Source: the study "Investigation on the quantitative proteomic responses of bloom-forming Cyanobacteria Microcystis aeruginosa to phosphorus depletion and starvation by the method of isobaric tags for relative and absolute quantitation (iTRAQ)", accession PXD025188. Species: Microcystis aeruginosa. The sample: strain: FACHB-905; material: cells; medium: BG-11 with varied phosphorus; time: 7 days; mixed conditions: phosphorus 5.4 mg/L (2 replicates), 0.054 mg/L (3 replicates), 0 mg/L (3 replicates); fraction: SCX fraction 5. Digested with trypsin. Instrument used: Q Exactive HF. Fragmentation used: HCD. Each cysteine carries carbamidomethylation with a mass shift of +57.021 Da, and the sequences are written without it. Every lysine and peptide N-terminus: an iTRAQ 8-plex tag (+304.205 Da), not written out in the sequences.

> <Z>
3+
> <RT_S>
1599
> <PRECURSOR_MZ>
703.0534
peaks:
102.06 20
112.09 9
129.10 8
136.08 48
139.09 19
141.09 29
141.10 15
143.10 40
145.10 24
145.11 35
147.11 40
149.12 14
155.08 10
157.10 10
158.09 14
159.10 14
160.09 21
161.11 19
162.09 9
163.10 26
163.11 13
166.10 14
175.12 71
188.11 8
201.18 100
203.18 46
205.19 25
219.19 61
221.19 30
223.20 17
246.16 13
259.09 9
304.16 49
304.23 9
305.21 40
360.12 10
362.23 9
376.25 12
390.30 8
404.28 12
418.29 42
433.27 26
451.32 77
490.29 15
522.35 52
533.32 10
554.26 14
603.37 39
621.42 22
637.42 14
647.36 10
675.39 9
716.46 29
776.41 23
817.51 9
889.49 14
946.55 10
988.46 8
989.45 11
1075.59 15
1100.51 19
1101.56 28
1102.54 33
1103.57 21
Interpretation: QGIITEEM[Oxidation]TYVAK
Reliability: confident
Modifications: oxidation on M8
Matched intensity: 26%
Cleavages seen: 10 of 12
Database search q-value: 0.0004
Organism: Microcystis aeruginosa
Annotated peaks:
* 451.32 = y1
* 522.35 = y2
* 621.42 = y3
* 433.27 = b1
* 490.29 = b2
* 603.37 = b3
* 716.46 = b4
* 817.51 = b5
* 946.55 = b6
* 1075.59 = b7
* 102.06 = immonium E
* 136.08 = immonium Y
* 305.21 = intact tag